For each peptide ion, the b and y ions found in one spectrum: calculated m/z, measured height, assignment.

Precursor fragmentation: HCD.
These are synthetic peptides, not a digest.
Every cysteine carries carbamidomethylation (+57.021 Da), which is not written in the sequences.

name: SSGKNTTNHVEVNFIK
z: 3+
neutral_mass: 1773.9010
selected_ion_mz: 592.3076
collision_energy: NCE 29
m/z (Th)	RelativeIntensity	ion
147.1128	1.00	y1
175.0713	0.16	b2
204.1363	0.16	y3²⁺
260.1969	0.17	y2
261.1577	0.08	y4²⁺
464.2176	0.64	b9²⁺
493.2769	0.23	y8²⁺
513.7518	0.39	b10²⁺
575.2784	0.13	b6
578.2731	0.27	b11²⁺
620.3766	0.13	y5
627.8073	0.13	b12²⁺
676.3260	0.23	b7
684.8287	0.73	b13²⁺
708.3675	0.65	y12²⁺
749.4192	0.70	y6
758.3630	0.52	b14²⁺
772.4150	0.15	y13²⁺
790.3690	0.34	b8
800.9257	0.64	y14²⁺
814.9050	0.11	b15²⁺
844.4418	0.11	y15²⁺

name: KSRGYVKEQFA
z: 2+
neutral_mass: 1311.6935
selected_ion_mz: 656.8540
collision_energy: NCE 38
m/z (Th)	RelativeIntensity	ion
237.1234	0.46	y2
372.2354	0.11	b3
410.2454	0.47	b7²⁺
429.2568	0.10	b4
474.7667	0.65	b8²⁺
538.7960	0.74	b9²⁺
592.3202	0.24	b5
612.3302	0.43	b10²⁺
622.3195	0.13	y5
691.3886	1.00	b6
819.4835	0.93	b7
948.5261	0.59	b8

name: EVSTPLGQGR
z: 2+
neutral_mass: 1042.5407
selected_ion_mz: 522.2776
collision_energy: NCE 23
m/z (Th)	RelativeIntensity	ion
175.1190	0.01	y1
229.1183	0.20	b2
232.1404	0.06	y2
314.1823	0.30	y6²⁺
316.1503	0.04	b3
360.1990	0.02	y3
364.7061	0.07	y7²⁺
408.2221	0.05	y8²⁺
417.2205	0.18	y4
457.7563	0.01	y9²⁺
530.3045	0.03	y5
627.3573	1.00	y6
728.4050	0.09	y7
815.4370	0.51	y8

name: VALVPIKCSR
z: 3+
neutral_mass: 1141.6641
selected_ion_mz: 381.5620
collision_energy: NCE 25
m/z (Th)	RelativeIntensity	ion
171.1128	0.10	b2
175.1190	0.01	y1
262.1510	0.01	y2
275.6419	0.01	y4²⁺
284.1969	0.05	b3
332.1840	0.01	y5²⁺
380.7104	1.00	y6²⁺
383.2653	0.01	b4
422.1816	0.04	y3
430.2446	0.15	y7²⁺
480.3181	0.01	b5
486.7866	0.11	y8²⁺
522.3051	0.41	y9²⁺
550.2766	0.10	y4
663.3607	0.03	y5
760.4134	0.37	y6
859.4818	0.02	y7

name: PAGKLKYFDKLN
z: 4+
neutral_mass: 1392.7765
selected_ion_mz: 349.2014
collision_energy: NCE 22
m/z (Th)	RelativeIntensity	ion
133.0608	0.23	y1
169.0972	0.19	b2
177.6104	0.09	b4²⁺
226.1186	0.18	b3
234.1525	0.04	b5²⁺
246.1448	0.06	y2
253.4902	0.02	b7³⁺
298.2000	0.16	b6²⁺
302.5130	0.04	b8³⁺
318.6712	0.04	y5²⁺
340.8553	0.25	b9³⁺
347.5307	0.10	y8³⁺
354.2136	0.15	b4
374.2398	0.34	y3
379.7316	0.16	b7²⁺
383.5536	0.17	b10³⁺
390.2290	0.02	y9³⁺
409.2362	0.19	y10³⁺
421.2483	0.36	b11³⁺
432.9152	1.00	y11³⁺
453.2658	0.16	b8²⁺
464.2504	0.19	y7²⁺
467.2976	0.04	b5
489.2667	0.49	y4
510.7793	0.25	b9²⁺
520.7924	0.15	y8²⁺
574.8268	0.35	b10²⁺
584.8398	0.04	y9²⁺
595.3926	0.02	b6
613.3506	0.11	y10²⁺
631.3688	0.06	b11²⁺
636.3351	0.12	y5
799.3985	0.06	y6
1020.5513	0.02	b9

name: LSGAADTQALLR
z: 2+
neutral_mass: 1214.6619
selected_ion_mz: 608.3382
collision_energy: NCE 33
m/z (Th)	RelativeIntensity	ion
175.1190	0.22	y1
201.1234	0.33	b2
258.1448	0.22	b3
288.2030	0.17	y2
329.1819	0.15	b4
351.2189	0.03	y6²⁺
400.2191	0.06	b5
401.2871	0.14	y3
408.7323	0.01	y7²⁺
444.2509	0.01	y8²⁺
472.3242	0.26	y4
479.7694	0.02	y9²⁺
508.2802	0.02	y10²⁺
515.2460	0.03	b6
551.7962	0.04	y11²⁺
600.3828	0.26	y5
616.2937	0.01	b7
701.4304	0.63	y6
744.3522	0.01	b8
815.3893	0.02	b9
816.4574	0.90	y7
887.4945	1.00	y8
928.4734	0.01	b10
958.5316	0.21	y9
1015.5531	0.85	y10
1102.5851	0.52	y11

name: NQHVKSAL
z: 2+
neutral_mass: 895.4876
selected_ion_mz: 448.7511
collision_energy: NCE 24
m/z (Th)	RelativeIntensity	ion
132.1019	0.74	y1
203.1390	0.53	y2
243.1088	0.40	b2
290.1711	0.10	y3
327.7003	0.38	y6²⁺
347.6852	0.09	b6²⁺
383.2037	0.53	b7²⁺
391.7296	0.08	y7²⁺
418.2660	0.23	y4
479.2361	0.18	b4
517.3344	0.36	y5
607.3311	0.11	b5
654.3933	1.00	y6
765.4002	0.20	b7

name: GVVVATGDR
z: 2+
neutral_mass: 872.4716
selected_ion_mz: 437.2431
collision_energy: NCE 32
m/z (Th)	RelativeIntensity	ion
157.0972	0.27	b2
175.1190	0.18	y1
256.1656	0.31	b3
290.1459	0.01	y2
309.6639	0.01	y6²⁺
347.1674	0.09	y3
355.2340	0.02	b4
426.2711	0.01	b5
448.2150	0.26	y4
519.2521	1.00	y5
618.3206	0.75	y6
699.3672	0.01	b8
717.3890	0.32	y7